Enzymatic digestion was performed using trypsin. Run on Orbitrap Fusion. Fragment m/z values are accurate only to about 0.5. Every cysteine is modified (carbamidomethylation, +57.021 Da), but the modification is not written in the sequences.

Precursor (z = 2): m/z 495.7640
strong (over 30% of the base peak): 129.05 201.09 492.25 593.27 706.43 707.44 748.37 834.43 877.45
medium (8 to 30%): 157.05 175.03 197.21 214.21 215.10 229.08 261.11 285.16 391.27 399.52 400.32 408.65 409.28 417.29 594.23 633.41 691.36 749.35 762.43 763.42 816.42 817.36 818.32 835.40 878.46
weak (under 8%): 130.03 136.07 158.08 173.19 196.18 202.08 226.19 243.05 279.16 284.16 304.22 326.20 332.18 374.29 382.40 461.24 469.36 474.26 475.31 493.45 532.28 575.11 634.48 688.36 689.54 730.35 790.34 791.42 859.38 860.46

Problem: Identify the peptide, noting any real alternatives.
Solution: GVQLTTSER
Assignment confidence: confident, 99%

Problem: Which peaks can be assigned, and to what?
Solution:
- 129.05: a(2)
- 157.05: b(2)
- 175.03: y(1)
- 285.16: b(3)
- 304.22: y(2)
- 391.27: y(3)
- 474.26: y(4)-H2O
- 475.31: y(4)-NH3
- 492.25: y(4)
- 593.27: y(5)
- 594.23: y(5) 13C
- 688.36: y(6)-H2O
- 706.43: y(6)
- 707.44: y(6) 13C
- 816.42: b(8)
- 817.36: y(7)-NH3
- 818.32: y(7)-NH3 13C
- 834.43: y(7)
- 835.40: y(7) 13C

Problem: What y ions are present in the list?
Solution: y1, y2, y3, y4, y5, y6 and y7.

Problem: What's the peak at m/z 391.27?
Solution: For m/z 391.27, the assignment is y(3): the last 3 residues (SER), charge 1+.

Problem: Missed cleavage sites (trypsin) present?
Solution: No site was missed.

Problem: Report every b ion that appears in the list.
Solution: b2, b3 and b8.